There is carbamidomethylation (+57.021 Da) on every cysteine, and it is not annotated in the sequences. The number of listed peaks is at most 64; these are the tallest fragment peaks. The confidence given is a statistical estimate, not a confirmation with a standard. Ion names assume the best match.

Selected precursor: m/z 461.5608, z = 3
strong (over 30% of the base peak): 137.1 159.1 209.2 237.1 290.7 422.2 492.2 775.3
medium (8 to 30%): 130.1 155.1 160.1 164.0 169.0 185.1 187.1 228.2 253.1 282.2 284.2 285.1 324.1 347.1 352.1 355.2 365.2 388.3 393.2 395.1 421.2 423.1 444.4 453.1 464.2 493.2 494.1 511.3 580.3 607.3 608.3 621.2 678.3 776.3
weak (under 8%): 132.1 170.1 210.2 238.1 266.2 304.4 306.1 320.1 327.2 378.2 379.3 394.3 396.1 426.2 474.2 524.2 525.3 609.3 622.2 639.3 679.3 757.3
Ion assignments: 137.1 is y(1)-H2O, 155.1 is y(1), 159.1 is Imm-W, 209.2 is a(2), 237.1 is b(2), 266.2 is y(2)-H2O, 284.2 is y(2), 347.1 is b(3)-H2O, 355.2 is y(3), 365.2 is b(3), 388.3 is y(7)(2+), 422.2 is b(4), 474.2 is y(4)-H2O, 492.2 is y(4), 493.2 is y(4) 13C, 580.3 is a(5), 607.3 is y(5), 608.3 is b(5), 609.3 is b(5) 13C, 678.3 is y(6), 679.3 is y(6) 13C, 757.3 is y(7)-H2O, 775.3 is y(7)
Potential peptides:
* HVQGWPADHAEK(+8) [0.99]
Matched intensity: 57%; Protein match: WW domain-containing adapter protein with coiled-coil (WAC, Q9BTA9); Taxon: Homo sapiens; Observed mass: 1381.661 Da; Residues the ladder does not order: H1-V2

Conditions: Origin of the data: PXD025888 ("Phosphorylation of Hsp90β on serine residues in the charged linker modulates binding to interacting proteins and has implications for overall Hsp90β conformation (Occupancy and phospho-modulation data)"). Sampled organism(s): Homo sapiens. The instrument was Orbitrap Fusion. MS2 resolution: low (0.5 m/z tolerance).